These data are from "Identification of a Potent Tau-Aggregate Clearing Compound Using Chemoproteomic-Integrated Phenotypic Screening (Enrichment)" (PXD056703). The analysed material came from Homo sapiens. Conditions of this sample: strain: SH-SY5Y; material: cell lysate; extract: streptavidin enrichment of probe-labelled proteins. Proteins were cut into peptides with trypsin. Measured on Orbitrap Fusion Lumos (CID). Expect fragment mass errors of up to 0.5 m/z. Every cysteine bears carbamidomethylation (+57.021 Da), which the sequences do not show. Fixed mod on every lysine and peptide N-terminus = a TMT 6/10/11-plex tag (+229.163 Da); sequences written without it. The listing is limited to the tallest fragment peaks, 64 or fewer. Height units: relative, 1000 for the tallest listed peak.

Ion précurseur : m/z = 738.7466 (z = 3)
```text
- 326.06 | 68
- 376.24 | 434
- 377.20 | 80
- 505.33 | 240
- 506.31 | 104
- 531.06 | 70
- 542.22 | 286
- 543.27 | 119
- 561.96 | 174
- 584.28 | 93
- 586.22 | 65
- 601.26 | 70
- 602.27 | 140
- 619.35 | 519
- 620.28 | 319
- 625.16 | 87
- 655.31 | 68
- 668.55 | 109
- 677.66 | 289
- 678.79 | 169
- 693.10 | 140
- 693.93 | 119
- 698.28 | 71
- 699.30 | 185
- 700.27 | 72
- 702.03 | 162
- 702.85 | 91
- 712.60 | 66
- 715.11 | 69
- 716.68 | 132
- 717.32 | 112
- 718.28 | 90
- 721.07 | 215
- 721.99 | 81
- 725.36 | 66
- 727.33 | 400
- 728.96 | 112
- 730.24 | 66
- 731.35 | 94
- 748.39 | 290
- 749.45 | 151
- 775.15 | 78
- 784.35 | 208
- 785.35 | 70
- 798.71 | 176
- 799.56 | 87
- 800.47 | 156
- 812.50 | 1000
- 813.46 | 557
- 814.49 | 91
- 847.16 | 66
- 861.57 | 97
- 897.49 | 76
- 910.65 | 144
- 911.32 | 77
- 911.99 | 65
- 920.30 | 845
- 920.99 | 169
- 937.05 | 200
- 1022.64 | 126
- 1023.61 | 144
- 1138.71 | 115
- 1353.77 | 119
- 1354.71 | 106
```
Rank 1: QLLDLPLDTDLENEK
Reliability: firm, 99%
Theoretical neutral mass: 2213.2197 Da | Precursor error: -0.8 ppm | Intensity explained: 53% | Backbone bonds with an ion: 9 of 14 | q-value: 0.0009 | Protein match: Centromere/kinetochore protein zw10 homolog (ZW10, O43264) | Position in protein: 306-320 | Organism: Homo sapiens | Observed mass: 2213.218 Da | Order taken from the database: Q1-L3, P6-L7, D8-D10
Fragment matches:
812.50: b5
920.30: b14++
813.46: b5 isotope
619.35: y3
376.24: y1
748.39: y4
677.66: b10++
505.33: y2
699.30: b4
798.71: b12++
702.03: y10++
749.45: y4 isotope
1022.64: b7
1353.77: b10
668.55: b10-H2O++
1354.71: b10 isotope
506.31: y2 isotope
861.57: y5
731.35: y4-NH3
584.28: b3
377.20: y1 isotope
700.27: b4 isotope
601.26: y3-H2O